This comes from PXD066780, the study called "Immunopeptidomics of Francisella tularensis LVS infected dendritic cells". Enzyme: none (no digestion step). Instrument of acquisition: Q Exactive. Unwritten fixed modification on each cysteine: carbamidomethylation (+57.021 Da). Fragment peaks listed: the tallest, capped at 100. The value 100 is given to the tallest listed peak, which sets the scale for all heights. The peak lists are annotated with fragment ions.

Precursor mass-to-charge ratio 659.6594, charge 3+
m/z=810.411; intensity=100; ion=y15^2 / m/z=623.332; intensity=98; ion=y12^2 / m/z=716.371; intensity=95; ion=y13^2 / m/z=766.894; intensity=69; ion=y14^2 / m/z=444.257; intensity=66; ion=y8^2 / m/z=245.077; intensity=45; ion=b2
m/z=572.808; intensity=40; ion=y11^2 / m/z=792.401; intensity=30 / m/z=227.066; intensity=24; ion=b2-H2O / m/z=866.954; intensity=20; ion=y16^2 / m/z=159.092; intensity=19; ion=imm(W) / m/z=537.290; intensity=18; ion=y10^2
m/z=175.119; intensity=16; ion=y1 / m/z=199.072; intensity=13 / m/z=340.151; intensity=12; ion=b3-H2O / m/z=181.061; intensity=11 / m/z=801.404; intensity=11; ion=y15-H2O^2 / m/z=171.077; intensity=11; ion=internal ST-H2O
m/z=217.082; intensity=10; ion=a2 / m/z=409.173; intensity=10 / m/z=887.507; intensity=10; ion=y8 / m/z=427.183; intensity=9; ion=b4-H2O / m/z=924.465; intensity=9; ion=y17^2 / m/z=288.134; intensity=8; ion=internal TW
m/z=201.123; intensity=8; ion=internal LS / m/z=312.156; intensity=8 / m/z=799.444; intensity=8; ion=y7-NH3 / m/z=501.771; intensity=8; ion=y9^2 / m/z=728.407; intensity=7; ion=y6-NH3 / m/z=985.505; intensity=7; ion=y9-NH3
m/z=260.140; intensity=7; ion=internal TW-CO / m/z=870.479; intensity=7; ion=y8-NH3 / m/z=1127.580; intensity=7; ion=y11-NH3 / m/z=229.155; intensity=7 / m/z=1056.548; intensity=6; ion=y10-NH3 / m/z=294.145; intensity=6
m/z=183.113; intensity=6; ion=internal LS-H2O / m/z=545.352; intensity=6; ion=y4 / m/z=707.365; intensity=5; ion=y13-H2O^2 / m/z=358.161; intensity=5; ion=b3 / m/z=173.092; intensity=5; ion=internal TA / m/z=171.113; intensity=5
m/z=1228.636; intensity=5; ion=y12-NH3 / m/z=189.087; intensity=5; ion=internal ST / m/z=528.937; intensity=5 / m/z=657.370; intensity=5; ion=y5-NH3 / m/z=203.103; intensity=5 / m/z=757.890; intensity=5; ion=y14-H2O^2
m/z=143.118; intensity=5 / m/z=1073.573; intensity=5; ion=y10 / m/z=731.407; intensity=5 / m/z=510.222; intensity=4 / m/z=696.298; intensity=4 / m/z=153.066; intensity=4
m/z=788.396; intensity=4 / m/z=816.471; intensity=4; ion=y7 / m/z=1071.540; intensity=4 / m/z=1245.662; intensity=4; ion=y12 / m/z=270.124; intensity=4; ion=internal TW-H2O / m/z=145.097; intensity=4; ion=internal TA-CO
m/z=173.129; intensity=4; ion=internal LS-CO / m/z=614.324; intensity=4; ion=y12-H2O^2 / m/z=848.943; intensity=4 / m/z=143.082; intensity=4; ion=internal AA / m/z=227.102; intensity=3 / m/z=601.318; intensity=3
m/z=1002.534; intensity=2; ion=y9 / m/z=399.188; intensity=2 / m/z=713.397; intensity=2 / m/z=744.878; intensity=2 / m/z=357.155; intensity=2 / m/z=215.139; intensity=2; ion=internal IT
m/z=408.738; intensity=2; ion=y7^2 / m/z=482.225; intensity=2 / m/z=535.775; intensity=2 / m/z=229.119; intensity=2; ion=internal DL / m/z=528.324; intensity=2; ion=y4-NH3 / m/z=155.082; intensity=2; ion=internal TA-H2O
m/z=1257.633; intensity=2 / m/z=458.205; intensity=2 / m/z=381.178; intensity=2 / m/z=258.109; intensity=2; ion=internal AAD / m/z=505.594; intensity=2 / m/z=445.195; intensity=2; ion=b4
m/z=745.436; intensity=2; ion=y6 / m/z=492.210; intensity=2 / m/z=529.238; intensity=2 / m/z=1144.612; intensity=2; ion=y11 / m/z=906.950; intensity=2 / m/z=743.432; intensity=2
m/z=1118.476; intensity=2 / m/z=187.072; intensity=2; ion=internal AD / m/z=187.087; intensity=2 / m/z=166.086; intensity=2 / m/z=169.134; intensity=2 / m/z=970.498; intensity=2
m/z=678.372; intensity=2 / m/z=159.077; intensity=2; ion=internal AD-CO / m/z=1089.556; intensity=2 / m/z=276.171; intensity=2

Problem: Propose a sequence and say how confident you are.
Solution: EDLSTWTAADAAAEITRR - 99%

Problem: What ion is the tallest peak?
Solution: The annotation at m/z 810.411 is y15^2, which stands for the last 15 residues (STWTAADAAAEITRR), charge 2+.